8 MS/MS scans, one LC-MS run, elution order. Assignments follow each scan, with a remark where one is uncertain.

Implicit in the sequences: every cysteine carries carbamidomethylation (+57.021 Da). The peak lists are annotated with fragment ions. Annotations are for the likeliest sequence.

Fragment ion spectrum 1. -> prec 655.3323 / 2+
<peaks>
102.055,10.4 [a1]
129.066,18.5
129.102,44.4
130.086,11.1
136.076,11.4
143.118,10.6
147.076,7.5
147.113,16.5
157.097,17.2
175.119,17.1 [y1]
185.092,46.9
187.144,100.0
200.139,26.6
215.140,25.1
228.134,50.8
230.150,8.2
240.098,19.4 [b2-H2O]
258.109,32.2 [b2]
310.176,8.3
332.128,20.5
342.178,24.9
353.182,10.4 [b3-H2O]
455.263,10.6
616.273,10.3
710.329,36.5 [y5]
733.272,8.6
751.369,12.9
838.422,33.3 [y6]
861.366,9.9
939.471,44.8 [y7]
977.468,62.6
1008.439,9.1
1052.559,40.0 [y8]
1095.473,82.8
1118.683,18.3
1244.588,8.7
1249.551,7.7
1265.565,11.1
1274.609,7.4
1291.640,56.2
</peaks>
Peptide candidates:
- EQLTKCEVFR (prob. 0.99)

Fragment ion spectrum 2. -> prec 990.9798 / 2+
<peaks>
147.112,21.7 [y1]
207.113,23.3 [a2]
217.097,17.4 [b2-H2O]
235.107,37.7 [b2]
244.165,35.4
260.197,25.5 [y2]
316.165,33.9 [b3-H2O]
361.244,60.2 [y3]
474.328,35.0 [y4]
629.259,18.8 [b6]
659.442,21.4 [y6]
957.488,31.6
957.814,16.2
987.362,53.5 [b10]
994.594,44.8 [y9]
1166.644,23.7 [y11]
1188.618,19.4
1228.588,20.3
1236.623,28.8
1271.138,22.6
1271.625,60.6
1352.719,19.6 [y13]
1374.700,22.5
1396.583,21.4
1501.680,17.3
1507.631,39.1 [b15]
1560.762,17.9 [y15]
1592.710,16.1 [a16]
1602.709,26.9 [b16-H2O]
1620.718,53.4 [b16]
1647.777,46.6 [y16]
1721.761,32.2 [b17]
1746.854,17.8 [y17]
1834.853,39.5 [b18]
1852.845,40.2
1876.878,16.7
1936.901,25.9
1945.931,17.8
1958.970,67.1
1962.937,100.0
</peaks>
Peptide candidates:
- FSVSGEGEGDATYGKLTLK + a sodium ion in place of a proton (+21.982 Da) (site open) (prob. 0.90)

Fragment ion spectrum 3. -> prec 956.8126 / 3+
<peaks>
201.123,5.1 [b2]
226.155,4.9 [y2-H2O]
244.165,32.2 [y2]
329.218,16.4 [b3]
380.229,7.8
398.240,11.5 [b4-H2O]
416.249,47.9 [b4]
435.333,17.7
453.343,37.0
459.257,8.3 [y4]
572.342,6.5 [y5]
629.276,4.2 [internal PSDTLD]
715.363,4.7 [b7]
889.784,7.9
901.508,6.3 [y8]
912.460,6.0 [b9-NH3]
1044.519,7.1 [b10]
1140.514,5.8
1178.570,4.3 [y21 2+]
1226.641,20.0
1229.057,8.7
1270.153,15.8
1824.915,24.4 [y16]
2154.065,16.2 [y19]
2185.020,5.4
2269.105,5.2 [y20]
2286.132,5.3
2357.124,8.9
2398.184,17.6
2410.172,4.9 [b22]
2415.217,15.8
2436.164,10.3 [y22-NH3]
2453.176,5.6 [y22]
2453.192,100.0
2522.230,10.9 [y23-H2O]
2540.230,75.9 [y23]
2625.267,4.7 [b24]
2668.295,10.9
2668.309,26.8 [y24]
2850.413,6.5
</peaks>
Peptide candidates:
- SLKSPSDTLDGRN[Ammonia-loss]ENLQESEILSQPK (prob. 0.20)
- SLKSPSDTLDGRNEN[Ammonia-loss]LQESEILSQPK (prob. 0.15)

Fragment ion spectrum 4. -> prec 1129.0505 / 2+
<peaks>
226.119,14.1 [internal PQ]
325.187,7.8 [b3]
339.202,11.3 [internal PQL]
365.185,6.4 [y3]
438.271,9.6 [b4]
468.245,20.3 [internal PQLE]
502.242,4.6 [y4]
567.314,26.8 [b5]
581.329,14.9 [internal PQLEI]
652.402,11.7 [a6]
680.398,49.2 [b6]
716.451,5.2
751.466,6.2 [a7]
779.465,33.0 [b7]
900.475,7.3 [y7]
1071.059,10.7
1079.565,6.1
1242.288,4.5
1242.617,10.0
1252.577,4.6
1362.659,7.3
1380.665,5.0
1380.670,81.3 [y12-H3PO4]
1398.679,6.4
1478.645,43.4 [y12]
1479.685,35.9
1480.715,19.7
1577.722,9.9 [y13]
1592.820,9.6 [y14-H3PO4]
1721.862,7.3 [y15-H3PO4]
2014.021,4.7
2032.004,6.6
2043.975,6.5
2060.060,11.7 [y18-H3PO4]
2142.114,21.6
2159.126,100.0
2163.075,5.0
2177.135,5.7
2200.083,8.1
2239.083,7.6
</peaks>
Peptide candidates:
- VPQLEIVPNS[Phospho]AEERLHSMK (prob. 0.90)

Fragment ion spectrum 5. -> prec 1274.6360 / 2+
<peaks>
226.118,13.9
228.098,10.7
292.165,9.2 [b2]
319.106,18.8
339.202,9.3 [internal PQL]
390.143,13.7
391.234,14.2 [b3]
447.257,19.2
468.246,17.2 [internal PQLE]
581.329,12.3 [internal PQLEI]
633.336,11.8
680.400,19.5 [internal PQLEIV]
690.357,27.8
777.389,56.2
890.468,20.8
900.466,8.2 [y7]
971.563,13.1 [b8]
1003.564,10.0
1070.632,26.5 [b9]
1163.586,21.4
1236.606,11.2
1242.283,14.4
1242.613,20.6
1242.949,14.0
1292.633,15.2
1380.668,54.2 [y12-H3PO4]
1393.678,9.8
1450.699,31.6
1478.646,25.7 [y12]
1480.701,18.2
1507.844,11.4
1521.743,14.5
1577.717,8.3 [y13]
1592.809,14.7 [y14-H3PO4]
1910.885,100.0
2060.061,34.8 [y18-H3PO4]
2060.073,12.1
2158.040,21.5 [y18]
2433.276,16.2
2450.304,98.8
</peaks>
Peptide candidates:
- YKVPQLEIVPNS[Phospho]AEERLHSMK (prob. 0.70)
- YKVPQLEIVPNSAEERLHS[Phospho]MK (prob. 0.15)

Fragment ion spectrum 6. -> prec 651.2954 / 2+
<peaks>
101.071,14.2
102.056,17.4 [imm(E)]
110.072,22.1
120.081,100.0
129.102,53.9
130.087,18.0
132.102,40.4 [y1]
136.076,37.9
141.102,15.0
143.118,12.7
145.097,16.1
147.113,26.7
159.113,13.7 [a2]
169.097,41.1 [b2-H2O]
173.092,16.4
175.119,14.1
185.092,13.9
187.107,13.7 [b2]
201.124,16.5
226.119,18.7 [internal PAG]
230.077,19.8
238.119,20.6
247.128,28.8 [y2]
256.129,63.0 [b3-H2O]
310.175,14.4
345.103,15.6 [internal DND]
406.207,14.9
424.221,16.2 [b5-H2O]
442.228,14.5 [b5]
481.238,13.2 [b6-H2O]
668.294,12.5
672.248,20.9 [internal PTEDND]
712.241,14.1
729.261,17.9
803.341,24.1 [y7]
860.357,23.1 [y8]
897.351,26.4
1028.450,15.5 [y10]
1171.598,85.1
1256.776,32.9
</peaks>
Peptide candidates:
- VSSPAGPTEDNDL (prob. 0.99)

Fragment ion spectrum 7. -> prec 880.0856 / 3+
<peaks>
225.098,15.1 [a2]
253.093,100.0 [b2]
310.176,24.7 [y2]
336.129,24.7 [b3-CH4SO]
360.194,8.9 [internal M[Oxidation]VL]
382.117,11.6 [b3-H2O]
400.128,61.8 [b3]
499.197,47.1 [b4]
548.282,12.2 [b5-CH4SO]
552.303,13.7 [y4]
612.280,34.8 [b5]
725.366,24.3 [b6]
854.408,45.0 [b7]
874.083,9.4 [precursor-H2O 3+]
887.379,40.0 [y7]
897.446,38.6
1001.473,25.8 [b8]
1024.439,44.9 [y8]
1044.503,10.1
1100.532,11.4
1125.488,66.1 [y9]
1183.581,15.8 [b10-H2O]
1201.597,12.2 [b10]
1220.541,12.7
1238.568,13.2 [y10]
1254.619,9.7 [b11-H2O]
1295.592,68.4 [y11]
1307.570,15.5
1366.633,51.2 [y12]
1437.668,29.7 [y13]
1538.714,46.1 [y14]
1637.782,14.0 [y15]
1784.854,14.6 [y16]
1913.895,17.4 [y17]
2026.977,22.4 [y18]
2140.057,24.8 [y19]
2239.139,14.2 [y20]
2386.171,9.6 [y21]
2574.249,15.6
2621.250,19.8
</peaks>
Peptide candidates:
- DHM[Oxidation]VLLEFVTAAGITHGM[Dioxidation]DELYK (prob. 0.85)

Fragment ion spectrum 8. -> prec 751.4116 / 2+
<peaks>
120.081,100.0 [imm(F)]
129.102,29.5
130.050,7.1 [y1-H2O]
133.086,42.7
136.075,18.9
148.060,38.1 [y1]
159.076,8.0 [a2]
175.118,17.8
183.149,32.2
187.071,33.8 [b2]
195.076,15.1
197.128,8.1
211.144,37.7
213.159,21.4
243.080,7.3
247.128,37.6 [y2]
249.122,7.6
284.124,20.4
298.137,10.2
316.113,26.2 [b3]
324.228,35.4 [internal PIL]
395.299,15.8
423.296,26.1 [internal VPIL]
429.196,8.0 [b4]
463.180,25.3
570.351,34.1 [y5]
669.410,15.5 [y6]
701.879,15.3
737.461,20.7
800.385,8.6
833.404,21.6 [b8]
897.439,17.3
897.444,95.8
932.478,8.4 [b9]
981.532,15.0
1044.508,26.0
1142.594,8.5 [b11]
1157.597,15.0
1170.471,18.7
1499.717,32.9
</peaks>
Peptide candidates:
- GEELFTGVVPILVE (prob. 0.99)

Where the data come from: Sample source (organism): Homo sapiens. The peptides come from proteins digested with trypsin. Fragment spectra were generated by HCD and measured on Q Exactive.